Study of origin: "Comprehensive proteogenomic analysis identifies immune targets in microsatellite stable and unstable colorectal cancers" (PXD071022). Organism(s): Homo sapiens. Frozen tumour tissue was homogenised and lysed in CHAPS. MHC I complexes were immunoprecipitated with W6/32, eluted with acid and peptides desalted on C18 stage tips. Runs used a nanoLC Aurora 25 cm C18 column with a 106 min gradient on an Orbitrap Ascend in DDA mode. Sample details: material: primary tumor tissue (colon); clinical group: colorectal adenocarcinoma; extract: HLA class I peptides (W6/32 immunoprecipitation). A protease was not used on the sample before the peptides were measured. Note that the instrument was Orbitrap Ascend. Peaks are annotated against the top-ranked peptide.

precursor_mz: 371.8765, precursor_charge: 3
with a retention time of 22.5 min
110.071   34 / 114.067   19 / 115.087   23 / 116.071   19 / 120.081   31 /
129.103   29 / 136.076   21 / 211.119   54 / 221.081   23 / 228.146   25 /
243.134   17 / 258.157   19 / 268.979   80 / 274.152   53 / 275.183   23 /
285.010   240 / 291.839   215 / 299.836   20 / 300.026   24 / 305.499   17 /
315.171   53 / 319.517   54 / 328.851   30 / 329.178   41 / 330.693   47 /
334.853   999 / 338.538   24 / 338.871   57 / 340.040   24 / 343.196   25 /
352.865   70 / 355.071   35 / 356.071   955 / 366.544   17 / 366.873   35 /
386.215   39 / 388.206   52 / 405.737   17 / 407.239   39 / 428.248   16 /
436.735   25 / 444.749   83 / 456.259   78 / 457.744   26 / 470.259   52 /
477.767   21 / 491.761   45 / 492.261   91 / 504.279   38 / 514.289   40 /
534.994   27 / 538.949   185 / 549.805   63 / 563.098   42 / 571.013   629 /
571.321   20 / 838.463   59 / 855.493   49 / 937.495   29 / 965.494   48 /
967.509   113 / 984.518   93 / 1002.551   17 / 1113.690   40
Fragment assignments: b2 = 258.157, y3 = 343.196, b3 = 386.215, y8-H2O^2+ = 470.259, b8^2+ = 491.761, y7-H2O = 838.463, b8-NH3 = 965.494
Putative peptide: RTQTQRPNL
Estimated confidence: 90%
Modified residues: none
Formula: C45H80N18O15
Calculated mass: 1112.6051 Da
Explained intensity: 5%
Protein: RNA-binding protein 27 (RBM27, Q9P2N5)
Species: Homo sapiens
Neutral mass: 1112.608 Da